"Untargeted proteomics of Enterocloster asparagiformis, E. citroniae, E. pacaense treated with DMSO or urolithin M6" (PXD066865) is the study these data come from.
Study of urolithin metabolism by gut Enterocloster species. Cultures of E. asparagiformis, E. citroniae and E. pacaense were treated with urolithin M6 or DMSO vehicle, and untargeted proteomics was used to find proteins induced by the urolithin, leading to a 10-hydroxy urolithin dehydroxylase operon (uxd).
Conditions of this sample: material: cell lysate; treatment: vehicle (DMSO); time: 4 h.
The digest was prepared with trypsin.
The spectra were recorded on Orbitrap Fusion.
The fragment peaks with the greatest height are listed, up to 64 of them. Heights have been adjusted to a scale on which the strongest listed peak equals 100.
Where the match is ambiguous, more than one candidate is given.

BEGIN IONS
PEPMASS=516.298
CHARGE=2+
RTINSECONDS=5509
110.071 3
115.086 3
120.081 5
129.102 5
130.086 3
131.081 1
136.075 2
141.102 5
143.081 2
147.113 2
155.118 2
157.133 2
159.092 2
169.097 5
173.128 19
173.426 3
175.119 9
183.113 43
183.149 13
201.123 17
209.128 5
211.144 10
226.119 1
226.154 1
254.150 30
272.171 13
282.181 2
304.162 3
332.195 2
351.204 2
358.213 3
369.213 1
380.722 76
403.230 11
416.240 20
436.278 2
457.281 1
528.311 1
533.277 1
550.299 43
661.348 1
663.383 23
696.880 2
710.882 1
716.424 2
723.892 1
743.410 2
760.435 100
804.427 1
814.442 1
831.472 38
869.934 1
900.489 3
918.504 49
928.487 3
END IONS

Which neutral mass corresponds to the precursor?
With 1.00728 as the proton mass, (m/z − 1.00728) × 2 = 1030.581 Da.

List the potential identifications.
ISAPLFVER
Match probability: 99%

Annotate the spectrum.
Imm-F 120.081, internal AP-CO 141.102, internal AP 169.097, a2+ 173.128, y1+ 175.119, b2-H2O+ 183.113, internal PL-CO 183.149, b2+ 201.123, internal PL 211.144, b3-H2O+ 254.150, internal APL 282.181, y2+ 304.162, y5++ 332.195, b4-H2O+ 351.204, internal PLF 358.213, b4+ 369.213, y6++ 380.722, y3+ 403.230, y7++ 416.240, internal PLFV 457.281, y4-NH3+ 533.277, y4+ 550.299, y5+ 663.383, y6-NH3+ 743.410, y6+ 760.435, y7-NH3+ 814.442, y7+ 831.472, y8-H2O+ 900.489, y8+ 918.504